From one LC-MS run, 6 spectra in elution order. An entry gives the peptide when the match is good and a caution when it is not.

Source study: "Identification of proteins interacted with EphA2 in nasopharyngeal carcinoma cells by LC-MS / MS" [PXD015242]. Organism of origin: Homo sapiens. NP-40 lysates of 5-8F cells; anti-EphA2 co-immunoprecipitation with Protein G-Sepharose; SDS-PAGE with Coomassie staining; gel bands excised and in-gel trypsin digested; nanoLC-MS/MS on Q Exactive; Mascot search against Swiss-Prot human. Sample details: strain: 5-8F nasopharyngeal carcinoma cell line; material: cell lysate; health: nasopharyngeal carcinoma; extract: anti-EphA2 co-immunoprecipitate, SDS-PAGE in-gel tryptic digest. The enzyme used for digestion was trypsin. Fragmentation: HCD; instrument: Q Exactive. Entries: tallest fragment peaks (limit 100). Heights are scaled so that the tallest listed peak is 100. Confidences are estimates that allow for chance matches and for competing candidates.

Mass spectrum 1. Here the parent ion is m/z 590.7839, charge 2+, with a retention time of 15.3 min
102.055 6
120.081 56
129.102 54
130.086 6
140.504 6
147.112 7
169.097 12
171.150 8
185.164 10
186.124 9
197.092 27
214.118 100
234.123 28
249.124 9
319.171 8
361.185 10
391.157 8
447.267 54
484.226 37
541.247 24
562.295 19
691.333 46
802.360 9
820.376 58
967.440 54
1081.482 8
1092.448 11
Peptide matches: not identified

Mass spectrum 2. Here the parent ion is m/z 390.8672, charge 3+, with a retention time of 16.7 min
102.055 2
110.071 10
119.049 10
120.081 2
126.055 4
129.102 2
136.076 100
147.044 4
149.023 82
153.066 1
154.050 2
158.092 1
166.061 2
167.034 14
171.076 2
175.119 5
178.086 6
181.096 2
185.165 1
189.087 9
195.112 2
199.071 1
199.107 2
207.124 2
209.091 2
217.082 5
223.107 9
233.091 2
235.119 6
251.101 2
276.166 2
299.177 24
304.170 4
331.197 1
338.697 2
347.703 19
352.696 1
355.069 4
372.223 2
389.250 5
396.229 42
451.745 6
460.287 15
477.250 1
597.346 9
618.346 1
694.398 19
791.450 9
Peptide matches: unknown

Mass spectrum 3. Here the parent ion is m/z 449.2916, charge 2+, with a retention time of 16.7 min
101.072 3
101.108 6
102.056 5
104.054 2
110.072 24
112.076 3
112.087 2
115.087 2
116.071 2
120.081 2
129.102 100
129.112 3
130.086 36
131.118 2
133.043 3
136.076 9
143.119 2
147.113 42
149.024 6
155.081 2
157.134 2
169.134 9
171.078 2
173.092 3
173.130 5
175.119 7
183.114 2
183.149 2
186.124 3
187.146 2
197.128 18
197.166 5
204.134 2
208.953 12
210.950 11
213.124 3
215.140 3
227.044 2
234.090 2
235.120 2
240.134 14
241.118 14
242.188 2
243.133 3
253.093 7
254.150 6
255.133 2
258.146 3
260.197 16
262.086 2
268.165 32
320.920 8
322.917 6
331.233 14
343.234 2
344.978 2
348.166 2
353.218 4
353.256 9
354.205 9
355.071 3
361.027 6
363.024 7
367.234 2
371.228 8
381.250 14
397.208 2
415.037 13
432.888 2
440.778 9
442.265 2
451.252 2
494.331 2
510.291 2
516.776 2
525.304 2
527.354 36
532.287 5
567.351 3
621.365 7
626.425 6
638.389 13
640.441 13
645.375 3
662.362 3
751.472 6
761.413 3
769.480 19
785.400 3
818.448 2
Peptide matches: {"KE[Methyl]VPVAIK": "likely"}
Assignments: [(101.11, "a1"), (129.10, "y1-H2O"), (130.09, "y1-NH3"), (147.11, "y1"), (242.19, "y2-H2O"), (254.15, "b2-H2O"), (255.13, "b2-NH3"), (260.20, "y2"), (268.17, "int PVA"), (331.23, "y3"), (343.23, "a3"), (353.22, "b3-H2O"), (354.21, "b3-NH3"), (367.23, "b7-H2O++"), (371.23, "b3"), (381.25, "int PVAI"), (440.78, "parent-NH3++"), (451.25, "b4-NH3"), (527.35, "y5"), (567.35, "b5"), (621.37, "b6-NH3"), (626.43, "y6"), (638.39, "b6"), (751.47, "b7"), (769.48, "y7")]

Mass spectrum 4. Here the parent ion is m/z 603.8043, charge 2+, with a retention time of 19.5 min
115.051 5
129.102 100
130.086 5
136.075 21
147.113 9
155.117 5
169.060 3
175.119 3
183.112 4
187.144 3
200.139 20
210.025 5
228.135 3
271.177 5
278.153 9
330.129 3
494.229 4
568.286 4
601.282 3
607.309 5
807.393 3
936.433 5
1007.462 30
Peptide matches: none found

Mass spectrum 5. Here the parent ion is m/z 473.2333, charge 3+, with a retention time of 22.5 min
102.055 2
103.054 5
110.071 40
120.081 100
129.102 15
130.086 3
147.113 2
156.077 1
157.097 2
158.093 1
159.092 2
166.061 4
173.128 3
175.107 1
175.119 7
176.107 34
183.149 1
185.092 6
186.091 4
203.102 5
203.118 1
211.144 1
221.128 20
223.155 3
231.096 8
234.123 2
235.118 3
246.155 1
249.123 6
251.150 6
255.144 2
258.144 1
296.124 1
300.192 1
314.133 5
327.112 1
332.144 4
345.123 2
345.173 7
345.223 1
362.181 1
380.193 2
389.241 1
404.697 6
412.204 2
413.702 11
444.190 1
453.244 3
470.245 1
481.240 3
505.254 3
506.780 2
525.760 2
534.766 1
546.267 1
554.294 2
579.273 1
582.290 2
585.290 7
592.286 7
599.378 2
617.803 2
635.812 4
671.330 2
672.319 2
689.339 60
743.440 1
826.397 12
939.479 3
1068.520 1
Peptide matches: {"M[Oxidation]ASVRQHLEETT": "unlikely"}
Assignments: [(102.06, "y1-H2O"), (110.07, "immonium H"), (203.10, "y2-H2O"), (258.14, "int ASV"), (332.14, "y3-H2O"), (345.17, "b6++"), (362.18, "int HLE-H2O"), (380.19, "int HLE"), (404.70, "b7-H2O++"), (413.70, "b7++"), (470.25, "b8++"), (525.76, "b9-H2O++"), (534.77, "b9++"), (592.29, "y5"), (671.33, "b6-H2O"), (672.32, "b6-NH3"), (689.34, "b6"), (826.40, "b7"), (939.48, "b8"), (1068.52, "b9")]

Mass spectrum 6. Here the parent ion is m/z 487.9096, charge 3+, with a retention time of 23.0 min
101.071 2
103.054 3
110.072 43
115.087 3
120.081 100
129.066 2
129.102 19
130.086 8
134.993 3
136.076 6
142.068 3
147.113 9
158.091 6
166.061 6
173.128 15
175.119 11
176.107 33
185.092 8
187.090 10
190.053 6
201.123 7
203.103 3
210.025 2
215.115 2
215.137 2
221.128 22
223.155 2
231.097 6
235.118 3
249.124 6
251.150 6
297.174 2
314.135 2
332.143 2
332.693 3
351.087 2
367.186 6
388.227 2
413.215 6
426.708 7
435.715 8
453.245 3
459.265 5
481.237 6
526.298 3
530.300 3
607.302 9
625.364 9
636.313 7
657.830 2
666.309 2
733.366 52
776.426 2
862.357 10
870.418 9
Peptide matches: {"FTTEIHPSC[Propionamide]VTR": "likely"}
Assignments: [(110.07, "immonium H"), (120.08, "immonium F"), (158.09, "y1-NH3"), (173.13, "int VT-CO"), (175.12, "y1"), (185.09, "int PS"), (201.12, "int VT"), (203.10, "int TT"), (221.13, "a2"), (223.16, "int IH-CO"), (231.10, "int TE"), (235.12, "int HP"), (249.12, "b2"), (251.15, "int IH"), (314.14, "int TTE-H2O"), (332.14, "int TTE"), (367.19, "y6++"), (426.71, "y7-H2O++"), (435.72, "y7++"), (481.24, "int TEIH"), (607.30, "y10++"), (636.31, "y5"), (657.83, "y11++"), (733.37, "y6"), (870.42, "y7")]